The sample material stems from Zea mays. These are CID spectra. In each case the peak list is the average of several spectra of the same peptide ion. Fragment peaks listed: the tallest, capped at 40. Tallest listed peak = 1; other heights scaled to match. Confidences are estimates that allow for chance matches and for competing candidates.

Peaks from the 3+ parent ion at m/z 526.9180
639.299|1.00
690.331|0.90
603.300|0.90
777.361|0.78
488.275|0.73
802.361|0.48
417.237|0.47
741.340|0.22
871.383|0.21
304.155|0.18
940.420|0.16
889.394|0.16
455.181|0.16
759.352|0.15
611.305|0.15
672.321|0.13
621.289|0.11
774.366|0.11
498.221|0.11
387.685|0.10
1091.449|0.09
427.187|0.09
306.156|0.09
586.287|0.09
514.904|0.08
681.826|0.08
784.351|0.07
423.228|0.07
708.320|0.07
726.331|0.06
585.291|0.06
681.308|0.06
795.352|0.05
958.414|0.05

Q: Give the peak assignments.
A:
ion	m/z
y2	304.155
y3	417.237
y4	488.275
y5	603.300
y6	690.331
y7	777.361
y8	940.420
y12++	681.826
b4	455.181
b6	639.299
b7	802.361
b8	889.394
b10	1091.449
y5-H2O	585.291
y6-H2O	672.321
y7-H2O	759.352
b6-H2O	621.289
b7-H2O	784.351
b8-H2O	871.383
b9-H2O	958.414
a4	427.187
a6	611.305
a7	774.366
int. THAL	423.228

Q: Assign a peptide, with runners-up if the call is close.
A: SETHALYSSDAIER - 99%

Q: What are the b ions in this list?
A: b4, b6, b7, b8 and b10.

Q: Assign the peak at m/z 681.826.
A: What appears at m/z 681.826 is y12++, namely the last 12 residues (THALYSSDAIER), charge 2+.

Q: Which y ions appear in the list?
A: y2, y3, y4, y5, y6, y7, y8 and y12.

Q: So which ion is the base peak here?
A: m/z 639.299 corresponds to b6, i.e. the first 6 residues (SETHAL), charge 1+.